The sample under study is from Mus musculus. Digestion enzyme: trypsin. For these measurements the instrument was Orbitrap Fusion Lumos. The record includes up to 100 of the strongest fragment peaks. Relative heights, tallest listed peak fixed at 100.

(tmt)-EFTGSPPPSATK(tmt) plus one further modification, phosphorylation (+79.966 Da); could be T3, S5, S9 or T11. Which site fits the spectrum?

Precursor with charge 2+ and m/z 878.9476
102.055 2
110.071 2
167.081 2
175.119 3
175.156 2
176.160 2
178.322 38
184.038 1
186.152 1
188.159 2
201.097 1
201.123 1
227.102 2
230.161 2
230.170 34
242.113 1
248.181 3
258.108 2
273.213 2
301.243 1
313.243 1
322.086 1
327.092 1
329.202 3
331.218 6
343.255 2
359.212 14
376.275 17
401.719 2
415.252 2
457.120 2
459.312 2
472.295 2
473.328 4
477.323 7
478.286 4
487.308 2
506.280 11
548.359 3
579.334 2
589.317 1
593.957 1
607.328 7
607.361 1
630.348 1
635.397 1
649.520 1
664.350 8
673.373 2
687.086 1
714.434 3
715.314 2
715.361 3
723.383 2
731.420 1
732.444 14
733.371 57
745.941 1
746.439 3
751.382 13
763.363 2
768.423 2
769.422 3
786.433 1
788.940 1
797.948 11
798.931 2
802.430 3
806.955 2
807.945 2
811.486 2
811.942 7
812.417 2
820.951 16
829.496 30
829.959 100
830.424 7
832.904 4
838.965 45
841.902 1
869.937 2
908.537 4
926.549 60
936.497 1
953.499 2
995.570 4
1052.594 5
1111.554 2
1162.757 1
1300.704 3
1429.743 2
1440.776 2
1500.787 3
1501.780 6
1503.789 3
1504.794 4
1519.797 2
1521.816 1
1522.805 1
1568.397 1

On the basis of b3 at 607.328 and b4 at 664.350, the site that fits is S5, not T3. The modification must be on S5, not on S9, to fit y5 at 732.444, y6 at 829.496 and y7 at 926.549. On the basis of y5 at 732.444, y6 at 829.496 and y7 at 926.549, the site that fits is S5, not T11. (tmt)-EFTGS(ph)PPPSATK(tmt), modified at S5.

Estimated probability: 99%
Explained peaks:
  102.06 E immonium
  230.17 intact tag
  331.22 a1
  359.21 b1
  376.28 y1
  415.25 y6++
  459.31 y2-H2O
  477.32 y2
  478.29 a2
  506.28 b2
  548.36 y3
  579.33 a3
  589.32 b3-H2O
  607.33 b3
  635.40 y4
  664.35 b4
  714.43 y5-H2O
  732.44 y5
  733.37 b5-H3PO4
  811.49 y6-H2O
  829.50 y6
  829.96 precursor-H3PO4++
  830.42 b6-H3PO4
  869.94 precursor-H2O++
  908.54 y7-H2O
  926.55 y7
  995.57 y8-H3PO4
  1052.59 y9-H3PO4
  1111.55 b9-H3PO4
  1300.70 y11-H3PO4